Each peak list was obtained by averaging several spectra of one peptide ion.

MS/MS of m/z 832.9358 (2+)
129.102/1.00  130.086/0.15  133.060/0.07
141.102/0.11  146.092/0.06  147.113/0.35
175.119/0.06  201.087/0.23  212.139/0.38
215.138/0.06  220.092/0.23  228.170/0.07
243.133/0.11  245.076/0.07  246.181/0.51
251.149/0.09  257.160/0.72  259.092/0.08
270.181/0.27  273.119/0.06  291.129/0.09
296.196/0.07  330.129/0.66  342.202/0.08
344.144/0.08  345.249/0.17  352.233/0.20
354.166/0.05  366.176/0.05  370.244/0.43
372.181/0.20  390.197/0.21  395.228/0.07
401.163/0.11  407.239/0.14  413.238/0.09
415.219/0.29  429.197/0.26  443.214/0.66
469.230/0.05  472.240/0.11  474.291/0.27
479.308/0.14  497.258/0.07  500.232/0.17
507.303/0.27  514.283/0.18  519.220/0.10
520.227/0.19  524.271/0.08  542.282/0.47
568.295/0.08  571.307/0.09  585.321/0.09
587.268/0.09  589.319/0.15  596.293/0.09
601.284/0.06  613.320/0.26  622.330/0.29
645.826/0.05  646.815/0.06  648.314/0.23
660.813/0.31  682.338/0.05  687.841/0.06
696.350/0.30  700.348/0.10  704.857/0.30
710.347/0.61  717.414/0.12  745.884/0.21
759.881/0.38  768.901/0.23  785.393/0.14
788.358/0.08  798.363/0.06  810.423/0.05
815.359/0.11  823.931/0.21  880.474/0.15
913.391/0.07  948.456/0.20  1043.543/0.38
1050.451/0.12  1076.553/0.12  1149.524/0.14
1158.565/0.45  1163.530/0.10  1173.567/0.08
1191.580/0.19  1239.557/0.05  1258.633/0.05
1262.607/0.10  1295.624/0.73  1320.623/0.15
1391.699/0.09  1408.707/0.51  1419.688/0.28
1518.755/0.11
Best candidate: [Carbamidomethyl]-AKLHDYYKDEVVK
Match probability: 0.98
Competing matches: none
Modified residues: carbamidomethylation on the N-terminus
Intensity explained: 62%
Cleavages seen: 12 of 12
Source protein: Large ribosomal subunit protein uL5 (rplE, P62399)
Protein's organism: Escherichia coli
Residues the ladder does not order: none
What each peak is: 129.102 is y1-H2O | 1295.624 is y10 | 257.160 is b2 | 443.214 is int. DEVV | 710.347 is b11^2 | 1408.707 is y11 | 246.181 is y2 | 1158.565 is y9 | 370.244 is b3 | 1043.543 is y8 | 759.881 is b12^2 | 147.113 is y1 | 660.813 is b10^2 | 696.350 is y11-NH3^2 | 704.857 is y11^2 | 622.330 is b5 | 1419.688 is b11 | 507.303 is b4 | 474.291 is y4 | 648.314 is y10^2 | 768.901 is y12^2 | 823.931 is precursor-H2O^2 | 948.456 is b7 | 352.233 is b3-H2O | 1191.580 is b9 | 345.249 is y3 | 1320.623 is b10 | 880.474 is y7 | 589.319 is y5 | 130.086 is y1-NH3 | 785.393 is b6 | 479.308 is a4 | 1076.553 is b8 | 717.414 is y6 | 1518.755 is b12 | 472.240 is int. KDEV | 596.293 is b9^2 | 251.149 is int. LH | 1391.699 is a11 | 571.307 is y5-H2O | 344.144 is int. DEV | 1173.567 is b9-H2O | 228.170 is y2-H2O | 245.076 is int. DE | 366.176 is int. LHD

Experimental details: The sample comes from Escherichia coli. Fragmentation was done with HCD.